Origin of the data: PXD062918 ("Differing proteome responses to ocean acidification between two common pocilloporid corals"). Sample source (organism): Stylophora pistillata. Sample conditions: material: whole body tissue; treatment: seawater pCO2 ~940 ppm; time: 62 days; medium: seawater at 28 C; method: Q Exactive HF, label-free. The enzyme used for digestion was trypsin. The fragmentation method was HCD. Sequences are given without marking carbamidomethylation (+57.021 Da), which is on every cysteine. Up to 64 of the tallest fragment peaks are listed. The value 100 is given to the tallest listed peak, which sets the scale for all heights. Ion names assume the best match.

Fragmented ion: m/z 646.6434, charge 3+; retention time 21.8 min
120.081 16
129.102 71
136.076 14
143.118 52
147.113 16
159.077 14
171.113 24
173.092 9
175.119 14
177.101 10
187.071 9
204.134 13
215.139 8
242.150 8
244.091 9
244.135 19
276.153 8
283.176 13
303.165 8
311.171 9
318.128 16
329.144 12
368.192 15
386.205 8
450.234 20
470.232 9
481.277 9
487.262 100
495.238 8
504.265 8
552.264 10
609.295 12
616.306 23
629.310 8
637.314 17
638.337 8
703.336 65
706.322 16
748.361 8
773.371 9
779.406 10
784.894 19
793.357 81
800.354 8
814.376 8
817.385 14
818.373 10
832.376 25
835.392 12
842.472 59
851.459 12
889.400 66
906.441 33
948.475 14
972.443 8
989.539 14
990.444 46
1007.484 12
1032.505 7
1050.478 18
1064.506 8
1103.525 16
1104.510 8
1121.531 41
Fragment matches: y_1 at 175.119 | y_4 at 487.262 | y_4++ at 244.135 | y_5 at 616.306 | y_6 at 703.336 | y_7 at 832.376 | y_8 at 889.400 | y_9 at 990.444 | y_10 at 1103.525 | y_10++ at 552.264 | b_7 at 748.361 | b_8 at 835.392 | b_9 at 948.475 | y_4-NH3 at 470.232 | y_7-H2O at 814.376 | y_9-H2O at 972.443 | b_8-H2O at 817.385 | b_8-NH3 at 818.373 | b_10-NH3 at 1032.505 | b_12-H2O++ at 609.295 | a_2 at 177.101 | int(TG) at 159.077 | int(GE) at 187.071 | int(LT) at 215.139 | int(VDN) at 329.144 | imm(F) at 120.081
Proposed peptides:
1) GFKVDNSSLTGESEPQSR | 0.99
Elemental formula: C80H128N24O32; Calculated monoisotopic mass: 1936.9126 Da; Precursor error: -2.2 ppm; Explained intensity: 44%; Bonds covered: 9 of 17; From protein: Sodium/potassium-transporting ATPase subunit alpha (ATP1A1, A0A2B4SYS5); Observed mass: 1936.908 Da; Order not shown by the fragments: G1-S7, P15-S17